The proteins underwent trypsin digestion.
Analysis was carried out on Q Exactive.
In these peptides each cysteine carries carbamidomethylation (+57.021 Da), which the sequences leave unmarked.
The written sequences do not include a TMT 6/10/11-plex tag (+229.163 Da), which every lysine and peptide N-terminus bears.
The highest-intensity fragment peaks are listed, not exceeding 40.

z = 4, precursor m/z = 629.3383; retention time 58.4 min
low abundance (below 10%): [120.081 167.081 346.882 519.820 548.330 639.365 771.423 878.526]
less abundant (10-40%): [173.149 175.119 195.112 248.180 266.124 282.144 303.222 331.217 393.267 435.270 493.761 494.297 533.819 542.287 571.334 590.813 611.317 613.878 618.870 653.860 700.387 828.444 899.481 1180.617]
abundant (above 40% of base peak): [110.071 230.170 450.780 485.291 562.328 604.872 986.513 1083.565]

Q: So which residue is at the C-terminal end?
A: R, that is, arginine.

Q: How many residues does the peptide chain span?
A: Length: 19 residues.

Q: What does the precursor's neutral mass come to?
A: It comes to 2513.324 Da, via (m/z − 1.00728) × 4.

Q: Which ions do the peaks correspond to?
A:
- y1, 175.119
- y3, 435.270
- y5, 700.387
- y6, 771.423
- y7, 828.444
- y8, 899.481
- y9, 986.513
- y9^2+, 493.761
- y10, 1083.565
- y10^2+, 542.287
- y11, 1180.617
- y11^2+, 590.813
- b1, 331.217
- b3^2+, 393.267
- b4^2+, 450.780
- b7^2+, 611.317
- b5-H3PO4^2+, 485.291
- b6-H3PO4^2+, 533.819
- b7-H3PO4^2+, 562.328
- b8-H3PO4^2+, 618.870
- a1, 303.222
- int. PP, 195.112
- int. HQ, 266.124
- int. PPS, 282.144
- H immonium, 110.071
- F immonium, 120.081
- tag ion, 230.170

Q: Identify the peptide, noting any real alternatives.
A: TPKDS[+79.9663]PGIPPSAGAHQLFR (prob. 0.99)

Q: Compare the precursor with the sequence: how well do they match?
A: Against the calculated m/z of 629.3372, the error is +1.7 ppm.

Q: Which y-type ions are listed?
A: y1, y3, y5, y6, y7, y8, y9, y10 and y11.